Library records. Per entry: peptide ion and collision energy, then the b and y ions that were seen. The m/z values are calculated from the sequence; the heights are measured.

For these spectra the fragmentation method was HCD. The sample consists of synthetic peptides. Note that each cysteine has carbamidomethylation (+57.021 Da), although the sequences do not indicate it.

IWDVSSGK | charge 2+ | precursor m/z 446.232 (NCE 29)
147.113 16 y_1
204.134 10 y_2
291.166 15 y_3
300.171 15 b_2
378.198 25 y_4
389.690 2 y_7 2+
415.198 6 b_3
477.267 34 y_5
592.294 100 y_6
778.373 80 y_7

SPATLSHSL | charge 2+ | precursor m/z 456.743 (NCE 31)
110.071 36 imm(H)
132.102 12 y_1
185.092 100 b_2
219.134 32 y_2
256.129 35 b_3
347.680 33 b_7 2+
356.193 58 y_3
357.177 14 b_4
413.227 87 y_8 2+
443.225 58 y_4
470.261 9 b_5
556.309 33 y_5
657.357 73 y_6
694.352 7 b_7
728.394 100 y_7
825.446 9 y_8

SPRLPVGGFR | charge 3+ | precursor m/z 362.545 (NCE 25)
175.119 3 y_1
190.108 1 y_3 2+
227.642 7 b_4 2+
276.169 35 b_5 2+
316.679 3 y_6 2+
322.187 3 y_2
341.193 5 b_3
379.209 7 y_3
436.230 100 y_4
451.272 4 y_8 2+
454.277 64 b_4
499.798 9 y_9 2+
535.299 11 y_5
632.352 2 y_6
650.398 2 b_6

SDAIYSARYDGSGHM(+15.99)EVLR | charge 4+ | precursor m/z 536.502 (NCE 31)
175.119 13 y_1
203.066 64 b_2
274.103 49 b_3
288.203 4 y_2
387.187 3 b_4
387.271 6 y_3
400.708 12 y_6 2+
429.219 6 y_7 2+
472.735 1 y_8 2+
501.245 14 y_9 2+
502.909 1 y_13 3+
516.314 17 y_4
531.919 20 y_14 3+
586.274 100 y_15 3+
623.969 27 y_16 3+
640.290 5 y_11 2+
647.648 31 y_17 3+
663.349 20 y_5
685.990 5 y_18 3+
753.860 4 y_13 2+
797.376 19 y_14 2+
800.408 2 y_6
878.907 33 y_15 2+
1142.511 1 b_10

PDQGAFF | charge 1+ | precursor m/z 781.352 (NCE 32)
166.086 9 y_1
213.087 72 b_2
313.155 38 y_2
341.146 100 b_3
398.167 48 b_4
441.213 79 y_4
469.204 61 b_5
616.273 23 b_6

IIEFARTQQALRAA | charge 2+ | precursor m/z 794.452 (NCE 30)
161.092 9 y_2
227.175 42 b_2
317.193 10 y_3
356.218 28 b_3
501.314 18 y_5
579.817 10 b_10 2+
616.847 100 y_11 2+
714.410 91 b_12 2+
730.425 15 b_6
737.910 9 y_13 2+
749.928 26 b_13 2+
757.432 12 y_7
858.479 33 y_8
1158.627 14 b_10
1271.711 20 b_11